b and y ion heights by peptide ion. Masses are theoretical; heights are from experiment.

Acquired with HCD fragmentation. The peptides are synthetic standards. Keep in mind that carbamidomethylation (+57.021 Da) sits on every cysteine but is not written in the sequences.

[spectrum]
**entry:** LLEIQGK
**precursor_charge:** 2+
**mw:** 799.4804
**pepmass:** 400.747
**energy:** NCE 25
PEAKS
(204.134,6) "y(2)"|(227.175,24) "b(2)"|(332.193,10) "y(3)"|(344.205,4) "y(6) 2+"|(356.218,4) "b(3)"
(445.277,15) "y(4)"|(574.320,100) "y(5)"|(687.404,41) "y(6)"

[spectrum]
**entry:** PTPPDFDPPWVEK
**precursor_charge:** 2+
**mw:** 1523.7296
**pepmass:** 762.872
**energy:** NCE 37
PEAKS
(147.113,10) "y(1)"|(199.108,7) "b(2)"|(276.155,11) "y(2)"|(375.224,7) "y(3)"|(561.303,3) "y(4)"
(615.295,6) "y(10) 2+"|(658.356,10) "y(5)"|(663.822,18) "y(11) 2+"|(755.409,100) "y(6)"|(870.436,2) "y(7)"
(1017.504,4) "y(8)"|(1132.531,5) "y(9)"|(1229.584,8) "y(10)"|(1326.636,2) "y(11)"

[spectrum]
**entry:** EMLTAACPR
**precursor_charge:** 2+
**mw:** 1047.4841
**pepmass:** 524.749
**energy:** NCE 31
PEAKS
(175.119,3) "y(1)"|(261.090,34) "b(2)"|(272.172,11) "y(2)"|(287.642,1) "y(5) 2+"|(338.166,4) "y(6) 2+"
(374.174,4) "b(3)"|(394.708,1) "y(7) 2+"|(432.202,19) "y(3)"|(475.222,2) "b(4)"|(503.239,55) "y(4)"
(574.277,72) "y(5)"|(675.324,100) "y(6)"|(788.408,57) "y(7)"

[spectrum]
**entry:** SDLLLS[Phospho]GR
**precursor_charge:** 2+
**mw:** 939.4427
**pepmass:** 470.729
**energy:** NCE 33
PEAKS
(175.119,19) "y(1)"|(203.066,79) "b(2)"|(232.140,34) "y(2)"|(313.157,7) "y(5) 2+"|(316.150,100) "b(3)"
(369.699,4) "y(6) 2+"|(399.139,30) "y(3)"|(429.234,9) "b(4)"|(512.223,18) "y(4)"|(625.307,43) "y(5)"
(738.391,13) "y(6)"

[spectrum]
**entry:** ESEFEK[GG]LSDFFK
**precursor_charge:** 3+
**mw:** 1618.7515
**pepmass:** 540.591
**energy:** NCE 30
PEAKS
(147.113,10) "y(1)"|(217.082,5) "b(2)"|(294.181,15) "y(2)"|(322.158,3) "y(5) 2+"|(346.124,2) "b(3)"
(378.700,2) "y(6) 2+"|(441.250,20) "y(3)"|(499.769,23) "y(7) 2+"|(556.277,23) "y(4)"|(564.290,5) "y(8) 2+"
(622.235,1) "b(5)"|(637.824,10) "y(9) 2+"|(643.309,100) "y(5)"|(745.862,3) "y(11) 2+"|(756.393,44) "y(6)"
(864.373,2) "b(6)"|(998.531,4) "y(7)"|(1127.573,1) "y(8)"

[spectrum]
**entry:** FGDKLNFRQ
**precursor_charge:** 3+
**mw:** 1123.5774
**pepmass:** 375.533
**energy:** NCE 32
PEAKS
(147.076,13) "y(1)"|(205.097,3) "b(2)"|(303.178,11) "y(2)"|(320.124,2) "b(3)"|(403.238,14) "y(6) 2+"
(450.246,29) "y(3)"|(460.751,4) "y(7) 2+"|(489.262,10) "y(8) 2+"|(489.761,6) "b(8) 2+"|(564.289,100) "y(4)"
(677.373,99) "y(5)"|(805.468,9) "y(6)"

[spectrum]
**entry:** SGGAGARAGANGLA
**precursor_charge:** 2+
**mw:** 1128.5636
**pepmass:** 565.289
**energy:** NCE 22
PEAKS
(202.082,5) "b(3)"|(203.139,7) "y(2)"|(273.119,8) "b(4)"|(374.203,6) "y(4)"|(401.178,4) "b(6)"
(435.712,6) "b(11) 2+"|(464.223,86) "b(12) 2+"|(493.262,8) "y(12) 2+"|(520.765,100) "b(13) 2+"|(557.279,14) "b(7)"
(573.299,5) "y(7)"|(628.316,4) "b(8)"|(685.338,6) "b(9)"|(729.400,8) "y(8)"|(756.375,12) "b(10)"
(800.437,4) "y(9)"|(857.459,12) "y(10)"|(870.418,11) "b(11)"|(927.439,50) "b(12)"

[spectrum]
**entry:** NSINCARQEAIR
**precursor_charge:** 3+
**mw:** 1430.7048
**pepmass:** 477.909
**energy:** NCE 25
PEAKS
(175.119,2) "y(1)"|(202.082,13) "b(2)"|(315.166,5) "b(3)"|(359.240,2) "y(3)"|(386.725,4) "y(6) 2+"
(422.243,6) "y(7) 2+"|(502.259,13) "y(8) 2+"|(559.280,100) "y(9) 2+"|(615.822,74) "y(10) 2+"|(659.338,32) "y(11) 2+"

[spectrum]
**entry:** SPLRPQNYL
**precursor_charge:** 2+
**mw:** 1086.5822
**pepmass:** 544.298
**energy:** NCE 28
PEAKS
(132.102,15) "y(1)"|(185.092,13) "b(2)"|(295.165,29) "y(2)"|(298.176,4) "b(3)"|(340.198,4) "b(6) 2+"
(397.219,57) "b(7) 2+"|(409.208,3) "y(3)"|(454.277,42) "b(4)"|(478.751,70) "b(8) 2+"|(500.782,15) "y(8) 2+"
(551.330,2) "b(5)"|(634.320,16) "y(5)"|(679.389,27) "b(6)"|(790.421,15) "y(6)"|(793.432,100) "b(7)"
(903.505,18) "y(7)"|(956.495,24) "b(8)"|(1000.557,2) "y(8)"

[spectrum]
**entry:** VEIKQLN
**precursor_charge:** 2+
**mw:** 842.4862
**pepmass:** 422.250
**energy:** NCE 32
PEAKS
(133.061,91) "y(1)"|(229.118,100) "b(2)"|(246.145,9) "y(2)"|(374.203,21) "y(3)"|(502.298,70) "y(4)"
(598.356,43) "b(5)"|(615.382,68) "y(5)"|(744.425,30) "y(6)"

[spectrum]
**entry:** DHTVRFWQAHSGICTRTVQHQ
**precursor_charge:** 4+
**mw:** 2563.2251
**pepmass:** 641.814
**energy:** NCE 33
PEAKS
(147.076,100) "y(1)"|(253.093,43) "b(2)"|(284.135,21) "y(2)"|(354.141,4) "b(3)"|(471.733,4) "b(7) 2+"
(515.248,4) "y(8) 2+"|(535.762,7) "b(8) 2+"|(571.281,12) "b(9) 2+"|(571.790,6) "y(9) 2+"|(600.301,5) "y(10) 2+"
(609.310,8) "b(5)"|(612.310,6) "y(5)"|(639.810,8) "b(10) 2+"|(643.817,13) "y(11) 2+"|(683.326,5) "b(11) 2+"
(685.331,4) "b(17) 3+"|(712.347,11) "y(12) 2+"|(718.353,4) "b(18) 3+"|(747.865,8) "y(13) 2+"|(756.379,9) "b(6)"
(761.040,17) "b(19) 3+"|(768.379,4) "b(13) 2+"|(771.387,13) "y(19) 3+"|(806.726,4) "b(20) 3+"|(978.468,6) "y(16) 2+"
(1029.489,7) "y(8)"|(1141.056,5) "b(19) 2+"|(1141.554,19) "b(9)"|(1142.573,7) "y(9)"

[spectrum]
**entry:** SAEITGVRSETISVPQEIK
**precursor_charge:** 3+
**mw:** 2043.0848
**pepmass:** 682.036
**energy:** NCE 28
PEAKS
(147.113,5) "y(1)"|(159.076,33) "b(2)"|(260.197,5) "y(2)"|(288.119,47) "b(3)"|(307.679,6) "y(5) 2+"
(389.239,2) "y(3)"|(401.203,9) "b(4)"|(502.251,5) "b(5)"|(566.286,3) "b(11) 2+"|(614.351,56) "y(5)"
(693.883,7) "y(12) 2+"|(713.419,7) "y(6)"|(743.417,6) "y(13) 2+"|(771.928,42) "y(14) 2+"|(800.451,25) "y(7)"
(814.442,4) "b(8)"|(822.452,100) "y(15) 2+"|(878.994,53) "y(16) 2+"|(943.515,35) "y(17) 2+"|(1014.583,4) "y(9)"
(1131.564,7) "b(11)"|(1143.626,4) "y(10)"

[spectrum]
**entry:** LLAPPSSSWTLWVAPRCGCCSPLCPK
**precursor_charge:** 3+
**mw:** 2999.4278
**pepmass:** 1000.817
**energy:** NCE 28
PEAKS
(147.113,11) "y(1)"|(227.175,89) "b(2)"|(244.166,61) "y(2)"|(298.213,17) "b(3)"|(404.196,28) "y(3)"
(614.333,11) "y(5)"|(746.320,17) "y(12) 2+"|(781.838,22) "y(13) 2+"|(831.373,17) "y(14) 2+"|(924.412,22) "y(15) 2+"
(980.954,17) "y(16) 2+"|(1031.478,28) "y(17) 2+"|(1124.518,17) "y(18) 2+"|(1150.542,17) "b(20) 2+"|(1168.034,22) "y(19) 2+"
(1211.550,17) "y(20) 2+"|(1255.066,17) "y(21) 2+"|(1303.592,100) "y(22) 2+"|(1352.119,61) "y(23) 2+"|(1387.637,17) "y(24) 2+"
(1491.632,11) "y(12)"|(1562.669,11) "y(13)"

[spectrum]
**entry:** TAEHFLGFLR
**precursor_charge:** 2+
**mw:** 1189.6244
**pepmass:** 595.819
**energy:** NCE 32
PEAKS
(173.092,26) "b(2)"|(175.119,22) "y(1)"|(288.203,5) "y(2)"|(302.135,4) "b(3)"|(435.271,5) "y(3)"
(439.194,24) "b(4)"|(445.256,84) "y(7) 2+"|(492.293,47) "y(4)"|(509.777,18) "y(8) 2+"|(545.296,15) "y(9) 2+"
(586.262,18) "b(5)"|(605.377,73) "y(5)"|(699.346,6) "b(6)"|(752.445,100) "y(6)"|(756.367,2) "b(7)"
(889.504,34) "y(7)"|(903.436,4) "b(8)"|(1018.547,16) "y(8)"|(1089.584,1) "y(9)"